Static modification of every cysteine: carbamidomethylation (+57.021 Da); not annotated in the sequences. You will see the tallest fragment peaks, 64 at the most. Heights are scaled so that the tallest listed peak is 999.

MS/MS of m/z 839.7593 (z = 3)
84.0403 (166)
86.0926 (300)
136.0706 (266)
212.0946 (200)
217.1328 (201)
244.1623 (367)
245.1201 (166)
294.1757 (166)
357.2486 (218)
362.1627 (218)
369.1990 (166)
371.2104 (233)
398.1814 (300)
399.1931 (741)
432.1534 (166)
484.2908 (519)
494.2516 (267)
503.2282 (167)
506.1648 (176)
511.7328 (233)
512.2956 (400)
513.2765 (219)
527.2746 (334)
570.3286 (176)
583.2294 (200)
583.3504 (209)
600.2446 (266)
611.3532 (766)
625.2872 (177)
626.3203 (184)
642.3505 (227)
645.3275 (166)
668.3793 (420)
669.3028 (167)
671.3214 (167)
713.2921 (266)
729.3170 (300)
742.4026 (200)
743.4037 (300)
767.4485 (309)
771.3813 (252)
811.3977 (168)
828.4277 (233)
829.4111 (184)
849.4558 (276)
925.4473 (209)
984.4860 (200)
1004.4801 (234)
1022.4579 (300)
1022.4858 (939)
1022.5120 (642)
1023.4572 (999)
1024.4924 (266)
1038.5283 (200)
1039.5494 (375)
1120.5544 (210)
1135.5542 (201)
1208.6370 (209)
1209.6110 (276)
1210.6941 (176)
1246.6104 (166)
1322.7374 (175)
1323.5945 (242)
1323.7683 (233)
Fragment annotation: y8 = 1022.4858; b7 = 668.3793; b8 = 767.4485; y4 = 494.2516; y8-H2O = 1004.4801; y8^2+ = 511.7328; y16^2+ = 925.4473; y9 = 1135.5542; b10 = 984.4860; y5 = 625.2872; y8-NH3^2+ = 503.2282; y2 = 294.1757
Likeliest peptide: GVPGPFLVCGPLSTLPNWMAEFK [fairly high]
Mods: only the fixed ones
Molecular formula: C118H177N27O30S2
Error: -1.4 ppm
From protein: Lymphoid-specific helicase (HELLS, Q9NRZ9)
Residues: 269-291
Taxon: Homo sapiens
Order taken from the database: G1-L7, C9-G10, P11-T14, P16-W18, A20-E21, F22-K23

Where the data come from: Source organism: Homo sapiens. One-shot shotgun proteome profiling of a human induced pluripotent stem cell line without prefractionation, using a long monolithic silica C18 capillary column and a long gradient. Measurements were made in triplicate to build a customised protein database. Experimental condition: strain: 201B7 induced pluripotent stem cell line (passage 32); material: cell lysate tryptic digest. Digestion of the proteins employed trypsin. Acquisition instrument: TripleTOF 5600.